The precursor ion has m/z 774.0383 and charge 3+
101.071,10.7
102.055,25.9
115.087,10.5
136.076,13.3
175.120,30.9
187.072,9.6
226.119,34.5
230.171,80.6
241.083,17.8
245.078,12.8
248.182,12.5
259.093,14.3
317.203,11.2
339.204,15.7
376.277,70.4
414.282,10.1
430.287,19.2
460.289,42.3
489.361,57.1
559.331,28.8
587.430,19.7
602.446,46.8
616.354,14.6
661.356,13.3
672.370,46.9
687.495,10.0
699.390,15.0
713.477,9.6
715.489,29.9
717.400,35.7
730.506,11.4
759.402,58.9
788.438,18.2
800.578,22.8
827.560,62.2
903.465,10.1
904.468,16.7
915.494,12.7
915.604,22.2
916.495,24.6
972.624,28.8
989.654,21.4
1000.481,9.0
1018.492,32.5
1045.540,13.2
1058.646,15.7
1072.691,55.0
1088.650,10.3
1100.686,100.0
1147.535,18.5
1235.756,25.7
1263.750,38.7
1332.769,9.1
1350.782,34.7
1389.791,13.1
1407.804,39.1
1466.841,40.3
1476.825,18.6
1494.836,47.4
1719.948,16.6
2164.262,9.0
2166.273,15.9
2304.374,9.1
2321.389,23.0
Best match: (tmt)-SIEGTADDEEEGVSPDTAIR, 99%
Modified residues: a TMT 6/10/11-plex tag on the N-terminus | Monoisotopic mass: 2319.0917 Da | Bonds covered: 14 of 19 | Protein's organism: Homo sapiens
Fragment matches: 102.055 (E immonium) | 175.120 (y1) | 230.171 (whole tag) | 317.203 (b1) | 430.287 (b2) | 460.289 (y4) | 559.331 (b3) | 616.354 (b4) | 672.370 (y6) | 699.390 (b5-H2O) | 717.400 (b5) | 759.402 (y7) | 788.438 (b6) | 903.465 (b7) | 915.494 (y9) | 1000.481 (b8-H2O) | 1018.492 (b8) | 1147.535 (b9)

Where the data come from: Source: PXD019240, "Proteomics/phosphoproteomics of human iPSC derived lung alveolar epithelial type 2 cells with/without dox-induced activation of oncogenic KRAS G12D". Biological source: Homo sapiens. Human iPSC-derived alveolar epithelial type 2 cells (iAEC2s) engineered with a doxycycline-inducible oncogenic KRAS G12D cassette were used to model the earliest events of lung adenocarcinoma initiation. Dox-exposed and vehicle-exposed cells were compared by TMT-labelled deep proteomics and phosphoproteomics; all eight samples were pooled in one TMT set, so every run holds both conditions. Experimental condition: strain: iPSC line with NKX2-1 GFP and SFTPC tdTomato reporters; material: iPSC-derived alveolar epithelial type 2 cells; genotype: doxycycline-inducible KRAS G12D in AAVS1; extract: whole proteome; tmt mix: doxycycline vs vehicle. Proteins were subjected to digestion with trypsin. Acquired on Q Exactive HF-X. Where isotope peaks gave a fragment's charge, it was converted to its singly charged m/z.